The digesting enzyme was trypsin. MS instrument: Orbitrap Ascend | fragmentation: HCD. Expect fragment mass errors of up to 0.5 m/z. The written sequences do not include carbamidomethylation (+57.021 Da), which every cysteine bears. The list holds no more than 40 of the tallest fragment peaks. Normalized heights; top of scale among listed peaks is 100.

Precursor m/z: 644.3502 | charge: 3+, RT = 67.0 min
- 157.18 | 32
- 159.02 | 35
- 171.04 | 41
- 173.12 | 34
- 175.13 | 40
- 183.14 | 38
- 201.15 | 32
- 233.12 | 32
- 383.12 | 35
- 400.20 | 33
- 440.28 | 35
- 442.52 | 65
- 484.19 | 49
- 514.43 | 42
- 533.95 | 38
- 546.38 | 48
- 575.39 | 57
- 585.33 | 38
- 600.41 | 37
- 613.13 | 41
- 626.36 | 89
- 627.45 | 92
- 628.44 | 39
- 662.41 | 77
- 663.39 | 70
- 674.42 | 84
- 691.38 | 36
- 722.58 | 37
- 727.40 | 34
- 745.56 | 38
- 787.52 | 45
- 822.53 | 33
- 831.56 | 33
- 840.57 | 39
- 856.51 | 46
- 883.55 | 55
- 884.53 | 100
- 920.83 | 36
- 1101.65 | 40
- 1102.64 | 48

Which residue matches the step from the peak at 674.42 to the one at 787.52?
They sit 113.10 apart, and that matches leucine or isoleucine (L/I) (residue mass 113.08).

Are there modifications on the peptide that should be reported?
Yes: a heavy SILAC label on R17.

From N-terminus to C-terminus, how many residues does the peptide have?
17 amino acid residues.

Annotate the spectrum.
y4 546.38 | y5 674.42 | y6 787.52 | y7 884.53 | y9 1102.64 | y12^2 722.58

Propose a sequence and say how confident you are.
  LGAVFNQVAFPLQYTPR[+10.0083] (99%)